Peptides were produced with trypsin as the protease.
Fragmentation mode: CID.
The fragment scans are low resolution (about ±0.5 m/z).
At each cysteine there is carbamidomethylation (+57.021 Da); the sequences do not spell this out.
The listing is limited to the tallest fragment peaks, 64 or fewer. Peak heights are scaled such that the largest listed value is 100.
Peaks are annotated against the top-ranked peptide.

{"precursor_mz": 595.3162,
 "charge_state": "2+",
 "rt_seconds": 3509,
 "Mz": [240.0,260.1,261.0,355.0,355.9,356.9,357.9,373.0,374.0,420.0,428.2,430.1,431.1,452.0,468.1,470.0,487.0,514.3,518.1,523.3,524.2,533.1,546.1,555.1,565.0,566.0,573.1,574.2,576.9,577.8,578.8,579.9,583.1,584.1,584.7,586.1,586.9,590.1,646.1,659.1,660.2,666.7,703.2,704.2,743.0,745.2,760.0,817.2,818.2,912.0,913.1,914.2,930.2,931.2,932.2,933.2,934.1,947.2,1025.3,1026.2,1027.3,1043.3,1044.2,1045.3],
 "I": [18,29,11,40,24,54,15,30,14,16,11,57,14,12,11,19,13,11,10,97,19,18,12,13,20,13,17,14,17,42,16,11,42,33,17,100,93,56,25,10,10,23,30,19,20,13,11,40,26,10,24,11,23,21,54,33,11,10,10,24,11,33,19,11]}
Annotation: [(260.1, "y2"), (373.0, "y3"), (430.1, "y4"), (590.1, "y5"), (703.2, "y6"), (817.2, "y7"), (932.2, "y8"), (523.3, "y9++"), (487.0, "b5"), (930.2, "b9"), (1043.3, "b10"), (573.1, "y5-NH3"), (240.0, "b3-H2O"), (355.0, "b4-H2O"), (470.0, "b5-NH3"), (583.1, "b6-NH3"), (1025.3, "b10-H2O"), (586.1, "parent-H2O++"), (431.1, "y4 iso1"), (818.2, "y7 iso1"), (933.2, "y8 iso1"), (1044.2, "b10 iso1")]
Rank 1: GSLDNLCGLIK (probable, 85%) or GSLDNLCGLLK (outside chance, 15%)
The sequence fits with Ile and with Leu.
PTMs: only the fixed ones; Chemical formula: C50H88N14O17S; Error: +0.5 ppm; Cleavages seen: 9 of 10